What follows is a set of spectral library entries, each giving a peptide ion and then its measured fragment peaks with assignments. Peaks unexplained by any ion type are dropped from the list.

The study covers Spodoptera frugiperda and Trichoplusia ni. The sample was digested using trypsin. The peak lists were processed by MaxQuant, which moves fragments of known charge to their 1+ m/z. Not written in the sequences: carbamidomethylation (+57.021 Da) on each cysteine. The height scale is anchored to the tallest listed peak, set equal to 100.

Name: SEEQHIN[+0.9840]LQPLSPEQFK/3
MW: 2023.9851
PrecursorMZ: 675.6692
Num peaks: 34
120.081 20 Imm-F
147.112 3 y1
183.149 16 internal-PL-CO
189.087 15 a2
201.123 3 internal-LS
211.144 7 internal-PL
217.081 14 b2
227.102 3 internal-PE
229.117 3 internal-IN[+0.9840]
294.181 2 y2
298.177 3 internal-PLS
324.670 2 y5 2+
355.161 11 internal-PEQ
366.177 6 internal-HIN[+0.9840]
395.167 4 internal-EQH
405.218 3 y3-NH3
420.180 6 b7 2+
422.241 3 y3
442.193 2 internal-SPEQ
473.255 9 y8 2+
502.228 3 internal-PEQF
583.248 4 a5
611.236 14 b5
648.334 50 y5
724.325 12 b6
735.369 66 y6
821.344 5 b7-H2O
839.355 55 b7
848.448 13 y7
924.438 7 a8
945.504 100 y8
952.441 40 b8
1063.456 3 b9-NH3
1080.493 35 b9
Est. probability: 99%

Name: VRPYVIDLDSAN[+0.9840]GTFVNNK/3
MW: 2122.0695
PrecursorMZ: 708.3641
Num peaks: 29
120.081 5 b2-NH3 2+
129.102 3 y1-H2O
147.113 4 y1
201.124 4 internal-ID-CO
229.119 16 internal-ID
239.150 15 b2-NH3
256.177 11 b2
261.157 6 y2
274.105 4 internal-DSA
344.147 5 internal-DLD
375.199 25 y3
474.268 20 y4
516.294 4 b4
587.371 6 a5
615.363 45 b5
621.335 13 y5
722.389 4 y6
728.449 32 b6
762.390 4 y7-NH3
779.402 24 y7
843.476 100 b7
877.399 5 y8-NH3
894.431 31 y8
956.554 16 b8
965.470 11 y9
1052.500 10 y10
1071.580 45 b9
1140.594 5 b10-H2O
1167.523 6 y11
Est. probability: 99%